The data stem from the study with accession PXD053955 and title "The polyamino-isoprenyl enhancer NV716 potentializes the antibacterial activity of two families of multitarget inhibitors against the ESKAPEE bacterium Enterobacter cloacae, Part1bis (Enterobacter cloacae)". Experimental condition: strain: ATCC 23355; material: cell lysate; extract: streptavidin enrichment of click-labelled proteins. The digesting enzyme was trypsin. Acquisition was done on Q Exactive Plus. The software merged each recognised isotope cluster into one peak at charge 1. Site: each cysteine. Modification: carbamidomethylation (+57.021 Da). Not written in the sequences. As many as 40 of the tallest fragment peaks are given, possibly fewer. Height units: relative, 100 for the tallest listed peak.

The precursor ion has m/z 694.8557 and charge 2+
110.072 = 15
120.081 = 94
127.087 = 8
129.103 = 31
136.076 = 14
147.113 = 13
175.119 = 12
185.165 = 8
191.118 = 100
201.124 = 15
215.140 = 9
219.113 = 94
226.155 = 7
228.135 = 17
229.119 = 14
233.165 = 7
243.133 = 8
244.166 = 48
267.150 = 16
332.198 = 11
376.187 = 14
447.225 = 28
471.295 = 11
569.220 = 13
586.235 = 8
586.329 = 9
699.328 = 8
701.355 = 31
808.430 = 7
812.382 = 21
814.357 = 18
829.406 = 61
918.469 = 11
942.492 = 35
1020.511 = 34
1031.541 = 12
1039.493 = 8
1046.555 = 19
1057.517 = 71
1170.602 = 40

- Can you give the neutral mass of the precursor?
  The m/z less the proton mass (1.00728), all multiplied by 2, is 1387.697 Da.

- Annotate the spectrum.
  * 191.118 = a2
* 120.081 = F immonium
* 219.113 = b2
* 1057.517 = y9
* 829.406 = y7
* 244.166 = y2
* 1170.602 = y10
* 942.492 = y8
* 701.355 = y6
* 129.103 = y1-H2O
* 447.225 = b4
* 812.382 = y7-NH3
* 228.135 = int. NL
* 201.124 = int. LD-CO
* 376.187 = int. FLD
* 229.119 = int. LD
* 147.113 = y1
* 471.295 = y4
* 332.198 = b3
* 226.155 = y2-H2O

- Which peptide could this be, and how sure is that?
  1. AFLDIQDDNLPK	firm, 99%

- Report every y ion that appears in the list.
  y1, y2, y4, y6, y7, y8, y9 and y10.

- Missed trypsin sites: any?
  None.

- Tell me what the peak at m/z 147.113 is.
  The annotation at m/z 147.113 is y1, which stands for the last residue (K), charge 1+.